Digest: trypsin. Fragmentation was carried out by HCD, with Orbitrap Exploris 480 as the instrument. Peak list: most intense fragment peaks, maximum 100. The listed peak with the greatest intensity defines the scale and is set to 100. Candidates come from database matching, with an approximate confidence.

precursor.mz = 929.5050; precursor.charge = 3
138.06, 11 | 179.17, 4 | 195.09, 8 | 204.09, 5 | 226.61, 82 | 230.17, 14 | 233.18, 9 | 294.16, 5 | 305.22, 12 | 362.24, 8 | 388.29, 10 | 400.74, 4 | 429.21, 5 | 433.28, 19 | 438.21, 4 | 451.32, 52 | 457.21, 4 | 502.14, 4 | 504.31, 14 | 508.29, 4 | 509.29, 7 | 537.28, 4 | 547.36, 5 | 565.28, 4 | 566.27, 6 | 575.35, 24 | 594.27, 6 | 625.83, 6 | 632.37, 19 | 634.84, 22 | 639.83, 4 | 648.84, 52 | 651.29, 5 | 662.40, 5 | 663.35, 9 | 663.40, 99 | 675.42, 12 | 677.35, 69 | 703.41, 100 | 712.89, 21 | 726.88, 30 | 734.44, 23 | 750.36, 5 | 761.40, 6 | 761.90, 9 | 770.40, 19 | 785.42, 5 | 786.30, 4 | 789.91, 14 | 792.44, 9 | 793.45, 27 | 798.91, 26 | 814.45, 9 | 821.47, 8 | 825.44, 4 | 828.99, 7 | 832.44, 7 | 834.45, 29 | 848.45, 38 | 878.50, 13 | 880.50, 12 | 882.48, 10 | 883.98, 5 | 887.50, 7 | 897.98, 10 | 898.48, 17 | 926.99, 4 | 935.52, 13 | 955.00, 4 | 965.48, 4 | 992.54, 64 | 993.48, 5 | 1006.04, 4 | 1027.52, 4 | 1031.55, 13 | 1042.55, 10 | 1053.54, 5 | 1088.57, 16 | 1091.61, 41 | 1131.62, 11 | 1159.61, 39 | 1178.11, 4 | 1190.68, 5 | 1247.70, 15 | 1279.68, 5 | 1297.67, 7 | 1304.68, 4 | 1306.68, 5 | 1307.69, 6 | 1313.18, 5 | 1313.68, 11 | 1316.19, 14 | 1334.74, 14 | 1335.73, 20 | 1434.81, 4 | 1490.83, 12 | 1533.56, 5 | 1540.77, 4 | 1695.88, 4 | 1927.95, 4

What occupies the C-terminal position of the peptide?
Lysine (K).

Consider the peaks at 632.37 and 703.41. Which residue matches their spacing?
The separation is 71.04, consistent with alanine (A) at residue mass 71.04.

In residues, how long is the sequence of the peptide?
Residues: 27.

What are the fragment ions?
451.32 -> y1 | 663.40 -> y3 | 734.44 -> y4 | 821.47 -> y5 | 878.50 -> y6 | 935.52 -> y7 | 992.54 -> y8 | 1091.61 -> y9 | 1190.68 -> y10 | 1247.70 -> y11 | 1334.74 -> y12 | 1490.83 -> y14 | 814.45 -> y15++ | 1042.55 -> y21++ | 362.24 -> b1 | 433.28 -> b2 | 504.31 -> b3 | 575.35 -> b4 | 632.37 -> b5 | 703.41 -> b6 | 887.50 -> b8 | 1031.55 -> b10 | 1088.57 -> b11 | 1159.61 -> b12 | 648.84 -> b13++ | 677.35 -> b14++ | 726.88 -> b15++ | 770.40 -> b16++ | 798.91 -> b17++ | 1695.88 -> b18 | 848.45 -> b18++ | 897.98 -> b19++ | 955.00 -> b21++ | 639.83 -> b13-H2O++ | 761.40 -> b16-H2O++ | 789.91 -> b17-H2O++ | 1053.54 -> b24-H2O++ | 547.36 -> a4 | 675.42 -> a6 | 1131.62 -> a12 | 195.09 -> int HG | 294.16 -> int HGV | 457.21 -> int PSGSGA | 305.22 -> intact tag | 761.90 -> b16-H2O++ M+1 | 898.48 -> b19++ M+1 | 1335.73 -> y12 M+1

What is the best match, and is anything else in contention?
[TMTpro]-GAAAGAPSGSGAHGVSGVVGGGSAPDK[TMTpro] (0.99)

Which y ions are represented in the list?
y1, y3, y4, y5, y6, y7, y8, y9, y10, y11, y12, y14, y15 and y21.